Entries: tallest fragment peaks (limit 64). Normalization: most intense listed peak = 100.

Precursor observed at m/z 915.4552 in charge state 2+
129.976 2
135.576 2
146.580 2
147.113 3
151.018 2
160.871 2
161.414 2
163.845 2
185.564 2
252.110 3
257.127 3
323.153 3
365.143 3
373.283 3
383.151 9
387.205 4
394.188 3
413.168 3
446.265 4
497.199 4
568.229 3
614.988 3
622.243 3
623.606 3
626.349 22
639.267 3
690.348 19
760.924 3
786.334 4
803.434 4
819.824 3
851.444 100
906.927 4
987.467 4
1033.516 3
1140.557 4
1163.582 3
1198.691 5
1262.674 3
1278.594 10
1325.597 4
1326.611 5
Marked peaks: y1 (147.113), int NAA (257.127), b3-H2O (365.143), b3 (383.151), y4 (446.265), b4 (497.199), b5 (568.229), b6-NH3 (622.243), y6-CH4SO (626.349), b6 (639.267), y6 (690.348), b7 (786.334), y7 (803.434), parent-NH3++ (906.927), b10 (1140.557), y11-CH4SO (1198.691), y11 (1262.674)
Candidates, best first: {"MNHNAAFLQLPM[Oxidation]GLEK": 0.99}
Mods: oxidation on M12
Chemical formula: C80H128N22O23S2
Calculated monoisotopic mass: 1828.8964 Da
Mass error: -0.3 ppm
Matched intensity: 36%
Bonds covered: 9 of 15
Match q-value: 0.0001
Order taken from the database: M1-H3, L8-Q9, P11-M12, G13-E15

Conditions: Species in the dataset: Spodoptera frugiperda and Trichoplusia ni. Sample conditions: strain: High Five; material: cells; extract: tryptic peptides, high pH reversed-phase prefractionated; method: MaxQuant Andromeda peak list, HCD FTMS. Proteins were digested with trypsin. Processing: isotope clusters collapsed and converted to charge 1; other peaks left as measured.